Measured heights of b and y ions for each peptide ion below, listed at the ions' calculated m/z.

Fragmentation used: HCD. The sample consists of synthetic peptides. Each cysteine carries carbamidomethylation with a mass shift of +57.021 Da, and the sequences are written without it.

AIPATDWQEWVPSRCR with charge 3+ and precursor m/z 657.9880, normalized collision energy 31
175.119 7 y1+ / 185.128 11 b2+ / 282.181 1 b3+
338.171 3 y5++ / 387.706 2 y6++ / 480.745 8 y7++
545.267 7 y8++ / 609.296 11 y9++ / 675.336 6 y5+
702.336 60 y10++ / 759.849 24 y11++ / 774.404 2 y6+
810.373 94 y12++ / 845.891 71 y13++ / 894.418 100 y14++
960.483 3 y7+ / 1089.526 1 y8+

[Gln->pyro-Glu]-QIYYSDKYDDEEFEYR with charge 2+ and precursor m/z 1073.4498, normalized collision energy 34
175.119 31 y1+ / 225.123 2 b2+ / 338.182 82 y2+
388.187 56 b3+ / 467.225 15 y3+ / 551.250 12 b4+
614.293 38 y4+ / 633.251 1 y9++ / 638.282 8 b5+
697.299 22 y10++ / 702.286 1 b11++ / 743.336 27 y5+
753.309 2 b6+ / 754.812 6 y11++ / 798.328 13 y12++
872.378 61 y6+ / 879.860 11 y13++ / 961.392 7 y14++
987.405 56 y7+ / 1044.467 9 b8+ / 1102.432 74 y8+
1159.494 6 b9+ / 1265.496 100 y9+ / 1274.521 5 b10+
1393.591 37 y10+ / 1403.564 1 b11+ / 1508.618 25 y11+
1532.606 2 b12+ / 1595.650 43 y12+ / 1758.713 9 y13+

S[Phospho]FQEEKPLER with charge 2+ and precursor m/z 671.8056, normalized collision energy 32
175.119 25 y1+ / 304.162 4 y2+ / 315.074 2 b2+
321.700 1 y5++ / 386.222 1 y6++ / 417.246 4 y3+
443.133 4 b3+ / 450.743 4 y7++ / 514.298 100 y4+
514.772 16 y8++ / 572.175 2 b4+ / 588.306 20 y9++
642.393 39 y5+ / 771.436 46 y6+ / 900.479 100 y7+
1028.537 16 y8+ / 1175.605 1 y9+

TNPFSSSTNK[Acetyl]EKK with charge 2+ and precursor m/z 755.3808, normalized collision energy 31
147.113 2 y1+ / 216.098 19 b2+ / 275.208 4 y2+
313.151 3 b3+ / 460.219 2 b4+ / 525.775 3 y9++
574.356 2 y4+ / 599.309 7 y10++ / 647.836 100 y11++
688.399 3 y5+ / 704.857 6 y12++ / 789.446 5 y6+
876.479 10 y7+ / 963.511 16 y8+ / 1050.543 38 y9+
1197.611 11 y10+ / 1294.664 23 y11+

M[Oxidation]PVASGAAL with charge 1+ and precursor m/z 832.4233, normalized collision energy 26
203.139 2 y2+ / 245.095 28 b2+ / 331.198 4 y4+
344.164 69 b3+ / 415.201 76 b4+ / 418.230 9 y5+
489.267 25 y6+ / 502.233 39 b5+ / 559.254 22 b6+
588.335 8 y7+ / 630.292 100 b7+ / 685.388 7 y8+
701.329 96 b8+

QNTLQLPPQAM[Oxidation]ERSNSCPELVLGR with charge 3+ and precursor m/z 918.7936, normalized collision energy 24
243.109 4 b2+ / 457.241 4 b4+ / 585.299 7 b5+
698.383 7 b6+ / 980.472 7 y17++ / 1028.999 100 y18++
1085.541 14 y19++ / 1149.570 14 y20++ / 1256.636 7 y22++

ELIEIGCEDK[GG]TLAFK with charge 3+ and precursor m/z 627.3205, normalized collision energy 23
147.113 2 y1+ / 243.134 22 b2+ / 294.181 3 y2+
356.218 4 b3+ / 365.218 3 y3+ / 411.248 1 y6++
468.761 1 y7++ / 478.302 2 y4+ / 485.261 3 b4+
533.282 1 y8++ / 579.350 3 y5+ / 598.345 1 b5+
613.298 6 y9++ / 641.808 100 y10++ / 698.350 60 y11++
762.872 69 y12++ / 819.414 46 y13++ / 821.488 1 y6+
875.956 1 y14++ / 936.515 2 y7+ / 1065.557 2 y8+
1282.610 1 y10+

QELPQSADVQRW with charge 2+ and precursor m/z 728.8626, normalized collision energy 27
205.097 2 y1+ / 258.108 32 b2+ / 361.198 4 y2+
371.193 24 b3+ / 468.245 2 b4+ / 489.257 4 y3+
543.770 50 y9++ / 588.325 7 y4+ / 600.312 15 y10++
626.818 5 b11++ / 703.352 8 y5+ / 774.389 7 y6+
861.421 20 y7+ / 989.480 7 y8+ / 1086.533 100 y9+
1199.617 12 y10+

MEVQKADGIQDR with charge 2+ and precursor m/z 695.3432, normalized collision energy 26
175.119 25 y1+ / 261.090 67 b2+ / 360.159 33 b3+
488.217 17 b4+ / 515.767 17 y9++ / 565.302 67 y10++
588.310 42 y5+ / 629.823 17 y11++ / 687.349 50 b6+
703.337 33 y6+ / 774.374 100 y7+ / 802.376 25 b7+
902.469 58 y8+ / 1030.528 25 y9+ / 1129.596 8 y10+
1215.567 8 b11+

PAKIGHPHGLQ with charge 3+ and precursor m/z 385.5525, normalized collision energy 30
147.076 96 y1+ / 169.097 26 b2+ / 260.160 5 y2+
297.192 13 b3+ / 302.682 10 b6++ / 317.182 1 y3+
351.208 2 b7++ / 410.276 9 b4+ / 419.738 20 b8++
448.248 100 b9++ / 454.241 5 y4+ / 467.298 4 b5+
493.780 5 y9++ / 504.791 24 b10++ / 529.299 5 y10++
551.294 18 y5+ / 604.357 36 b6+ / 701.409 3 b7+
745.374 5 y7+ / 858.458 5 y8+ / 895.490 2 b9+